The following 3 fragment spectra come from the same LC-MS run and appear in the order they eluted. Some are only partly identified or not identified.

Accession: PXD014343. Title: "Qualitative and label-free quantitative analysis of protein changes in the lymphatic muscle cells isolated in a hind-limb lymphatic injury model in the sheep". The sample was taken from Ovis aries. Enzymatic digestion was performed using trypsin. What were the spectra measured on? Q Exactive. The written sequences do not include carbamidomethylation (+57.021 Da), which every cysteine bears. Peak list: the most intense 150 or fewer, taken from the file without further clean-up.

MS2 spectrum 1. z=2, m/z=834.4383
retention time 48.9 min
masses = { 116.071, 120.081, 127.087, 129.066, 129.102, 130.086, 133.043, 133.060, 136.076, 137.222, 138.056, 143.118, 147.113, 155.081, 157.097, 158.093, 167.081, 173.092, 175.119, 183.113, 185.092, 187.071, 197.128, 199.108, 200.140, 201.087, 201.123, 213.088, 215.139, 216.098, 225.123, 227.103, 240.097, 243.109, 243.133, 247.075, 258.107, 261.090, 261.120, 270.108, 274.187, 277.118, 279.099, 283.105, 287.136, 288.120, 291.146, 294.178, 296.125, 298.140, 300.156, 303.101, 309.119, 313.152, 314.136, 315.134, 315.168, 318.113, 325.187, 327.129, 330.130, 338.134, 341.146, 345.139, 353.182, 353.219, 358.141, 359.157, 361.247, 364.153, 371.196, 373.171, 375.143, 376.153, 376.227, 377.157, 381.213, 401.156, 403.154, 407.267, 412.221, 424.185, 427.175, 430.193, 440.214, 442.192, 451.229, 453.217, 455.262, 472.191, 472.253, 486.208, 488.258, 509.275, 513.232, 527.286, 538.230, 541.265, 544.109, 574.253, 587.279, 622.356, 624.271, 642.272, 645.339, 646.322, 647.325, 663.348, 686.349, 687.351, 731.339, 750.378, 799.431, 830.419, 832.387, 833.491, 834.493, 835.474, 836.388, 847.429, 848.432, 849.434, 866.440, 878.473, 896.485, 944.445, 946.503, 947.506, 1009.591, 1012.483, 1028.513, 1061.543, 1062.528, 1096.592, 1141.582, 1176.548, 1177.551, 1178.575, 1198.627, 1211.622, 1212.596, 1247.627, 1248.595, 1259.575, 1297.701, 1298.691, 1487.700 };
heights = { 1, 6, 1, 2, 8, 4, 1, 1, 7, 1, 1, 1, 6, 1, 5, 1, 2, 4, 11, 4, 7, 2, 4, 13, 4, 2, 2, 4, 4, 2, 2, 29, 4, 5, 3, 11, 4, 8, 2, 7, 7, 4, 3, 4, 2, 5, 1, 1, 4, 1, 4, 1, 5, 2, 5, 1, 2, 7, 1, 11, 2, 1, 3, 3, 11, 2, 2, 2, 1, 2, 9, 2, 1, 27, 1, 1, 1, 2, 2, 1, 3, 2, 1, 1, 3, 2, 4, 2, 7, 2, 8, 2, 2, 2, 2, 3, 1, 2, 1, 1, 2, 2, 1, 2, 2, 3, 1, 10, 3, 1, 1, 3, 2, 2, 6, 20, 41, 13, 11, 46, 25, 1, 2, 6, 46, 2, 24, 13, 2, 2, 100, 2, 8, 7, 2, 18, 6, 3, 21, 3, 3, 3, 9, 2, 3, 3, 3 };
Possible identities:
1) ELQVGIPVTNEQGQR, probability 0.99
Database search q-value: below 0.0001 | Stretches of unproven order: E1-L2, P7-V8, N10-E11, Q12-Q14
Explained peaks: 158.09: y1-NH3 | 175.12: y1 | 215.14: a2 | 225.12: b2-H2O | 243.13: b2 | 315.17: int VTN | 327.13: int TNE-H2O | 345.14: int TNE | 353.18: b3-H2O | 371.20: b3 | 412.22: int PVTN | 488.26: y4 | 509.28: b5-H2O | 527.29: b5 | 541.27: int PVTNE | 622.36: b6-H2O | 731.34: y6 | 832.39: y7 | 1028.51: y9 | 1141.58: y10 | 1198.63: y11 | 1297.70: y12

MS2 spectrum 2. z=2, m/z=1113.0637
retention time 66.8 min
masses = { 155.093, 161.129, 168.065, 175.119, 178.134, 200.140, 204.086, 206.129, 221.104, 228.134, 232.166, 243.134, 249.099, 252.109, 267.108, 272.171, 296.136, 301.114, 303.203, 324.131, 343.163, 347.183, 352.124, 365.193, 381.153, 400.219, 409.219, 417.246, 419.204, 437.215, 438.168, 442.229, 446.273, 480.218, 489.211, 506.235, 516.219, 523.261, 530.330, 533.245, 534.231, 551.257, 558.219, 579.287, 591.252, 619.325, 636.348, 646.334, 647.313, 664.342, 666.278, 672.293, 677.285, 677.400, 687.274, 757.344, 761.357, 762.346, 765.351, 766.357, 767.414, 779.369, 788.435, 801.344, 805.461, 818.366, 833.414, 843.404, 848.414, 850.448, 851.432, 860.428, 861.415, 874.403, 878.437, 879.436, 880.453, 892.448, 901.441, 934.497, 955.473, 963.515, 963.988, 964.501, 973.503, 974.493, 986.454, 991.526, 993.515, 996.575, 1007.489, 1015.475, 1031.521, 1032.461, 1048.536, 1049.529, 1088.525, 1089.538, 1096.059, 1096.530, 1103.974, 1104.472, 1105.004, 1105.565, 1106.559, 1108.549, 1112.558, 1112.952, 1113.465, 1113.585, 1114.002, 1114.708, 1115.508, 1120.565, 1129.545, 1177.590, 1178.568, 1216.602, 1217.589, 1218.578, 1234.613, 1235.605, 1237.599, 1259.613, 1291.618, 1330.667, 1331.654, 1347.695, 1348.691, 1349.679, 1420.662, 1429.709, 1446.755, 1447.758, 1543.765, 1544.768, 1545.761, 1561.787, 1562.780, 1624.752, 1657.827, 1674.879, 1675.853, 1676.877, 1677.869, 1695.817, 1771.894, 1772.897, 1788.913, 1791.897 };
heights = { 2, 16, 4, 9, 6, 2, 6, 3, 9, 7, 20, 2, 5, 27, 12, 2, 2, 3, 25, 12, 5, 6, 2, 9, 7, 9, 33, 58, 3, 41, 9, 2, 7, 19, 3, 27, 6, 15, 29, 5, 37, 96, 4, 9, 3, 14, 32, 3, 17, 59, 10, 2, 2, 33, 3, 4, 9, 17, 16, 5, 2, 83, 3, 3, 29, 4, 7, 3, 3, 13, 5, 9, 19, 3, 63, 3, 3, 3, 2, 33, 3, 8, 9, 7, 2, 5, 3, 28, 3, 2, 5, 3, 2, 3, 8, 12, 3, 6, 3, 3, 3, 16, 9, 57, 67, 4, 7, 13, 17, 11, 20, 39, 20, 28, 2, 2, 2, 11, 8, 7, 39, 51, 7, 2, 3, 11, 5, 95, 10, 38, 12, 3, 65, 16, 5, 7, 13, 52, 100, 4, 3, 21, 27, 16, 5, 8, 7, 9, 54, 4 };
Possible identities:
1) GSSYREGLTPVSLLLTECSR, probability 0.50
2) GSSYREGLTPVLSLLTECSR, probability 0.25
Explained peaks (first sequence): 175.12: y1 | 506.24: int YREG | 523.26: a5 | 533.25: b5-H2O | 534.23: b5-NH3 | 551.26: b5 | 765.35: y6 | 766.36: y6 isotope | 860.43: y7-H2O | 861.42: y7-NH3 | 878.44: y7 | 879.44: y7 isotope | 973.50: y8-H2O | 974.49: y8-NH3 | 991.53: y8 | 1129.55: b11-H2O | 1216.60: b12-H2O | 1217.59: b12-NH3 | 1234.61: b12 | 1330.67: b13-NH3 | 1347.70: b13 | 1348.69: b13 isotope | 1657.83: y15-NH3 | 1674.88: b16

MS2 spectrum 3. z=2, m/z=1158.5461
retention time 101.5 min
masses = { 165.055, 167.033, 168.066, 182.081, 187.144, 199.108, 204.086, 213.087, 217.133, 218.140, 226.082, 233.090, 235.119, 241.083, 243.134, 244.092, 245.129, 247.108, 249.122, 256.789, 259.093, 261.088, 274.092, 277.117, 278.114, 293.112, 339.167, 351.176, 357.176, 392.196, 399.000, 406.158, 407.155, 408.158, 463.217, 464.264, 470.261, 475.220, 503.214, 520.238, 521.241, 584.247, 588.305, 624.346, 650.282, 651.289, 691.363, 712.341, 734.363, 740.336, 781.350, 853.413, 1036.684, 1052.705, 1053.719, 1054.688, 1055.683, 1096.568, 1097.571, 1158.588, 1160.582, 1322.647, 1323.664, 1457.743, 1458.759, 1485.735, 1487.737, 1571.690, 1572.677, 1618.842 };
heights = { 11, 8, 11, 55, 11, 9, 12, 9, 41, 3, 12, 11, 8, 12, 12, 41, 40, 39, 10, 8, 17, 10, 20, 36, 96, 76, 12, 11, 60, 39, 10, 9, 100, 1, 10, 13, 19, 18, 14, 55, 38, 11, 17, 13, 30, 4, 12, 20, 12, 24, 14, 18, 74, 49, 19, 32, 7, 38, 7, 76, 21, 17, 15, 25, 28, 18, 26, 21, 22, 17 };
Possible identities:
1) YNELLLGVGHPEYPFFEEY, probability 0.90
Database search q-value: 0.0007 | Stretches of unproven order: Y1-N2, L5-H10, P11-Y13, P14-E18
Explained peaks: 182.08: y1 | 261.09: b2-NH3 | 278.11: b2 | 293.11: y2-H2O | 339.17: int NEL-H2O | 351.18: int GVGH | 357.18: int NEL | 392.20: int PFF | 406.16: int FEE | 407.16: b3 | 408.16: b3 isotope | 470.26: int NELL | 503.21: b4-NH3 | 520.24: b4 | 521.24: int PFFE | 588.31: b11-H2O^2+ | 650.28: int PFFEE | 651.29: int PFFEE isotope | 734.36: b13-H2O^2+ | 781.35: int PEYPFF | 1096.57: b10 | 1097.57: b10 isotope | 1457.74: a13 | 1485.74: b13